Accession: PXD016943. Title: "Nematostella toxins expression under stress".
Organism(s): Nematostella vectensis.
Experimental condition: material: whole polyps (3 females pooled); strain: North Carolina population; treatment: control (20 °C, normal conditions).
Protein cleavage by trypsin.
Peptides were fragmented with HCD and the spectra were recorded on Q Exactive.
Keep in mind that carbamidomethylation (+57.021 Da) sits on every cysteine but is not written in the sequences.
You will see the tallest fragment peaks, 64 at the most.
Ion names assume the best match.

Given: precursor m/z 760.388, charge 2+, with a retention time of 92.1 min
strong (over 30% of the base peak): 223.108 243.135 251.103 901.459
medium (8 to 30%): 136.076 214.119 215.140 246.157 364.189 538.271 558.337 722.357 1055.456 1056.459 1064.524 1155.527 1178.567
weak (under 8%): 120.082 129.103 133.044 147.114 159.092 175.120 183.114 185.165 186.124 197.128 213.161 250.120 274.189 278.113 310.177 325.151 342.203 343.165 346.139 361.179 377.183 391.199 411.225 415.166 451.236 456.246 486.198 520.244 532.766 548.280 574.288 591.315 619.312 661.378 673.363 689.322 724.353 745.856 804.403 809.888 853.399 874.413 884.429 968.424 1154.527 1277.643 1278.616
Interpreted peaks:
175.12: y1
274.19: y2
558.34: y5
673.36: y6
804.40: y7
901.46: y8
451.24: y8++
1064.52: y9
532.77: y9++
1178.57: y10
1277.64: y11
243.14: b2
342.20: b3
456.25: b4
619.31: b5
884.43: y8-NH3
215.14: a2
591.32: a5
185.17: int. IV-CO
186.12: int. VN-CO
213.16: int. IV
214.12: int. VN
250.12: int. NY-CO
278.11: int. NY
325.15: int. EVN-H2O
343.17: int. EVN
377.18: int. VNY
136.08: imm. Y
Candidates, best first:
1) LEVNYPMDNGIVR (prob. 0.99)
From protein: Uncharacterized protein (NEMVEDRAFT_v1g186733, A7S7W1) | Protein positions: 68-80 | Taxon: Nematostella vectensis | Termini: one end was not made by the enzyme | Order not fixed by the main ion series: L1-E2, N9-I11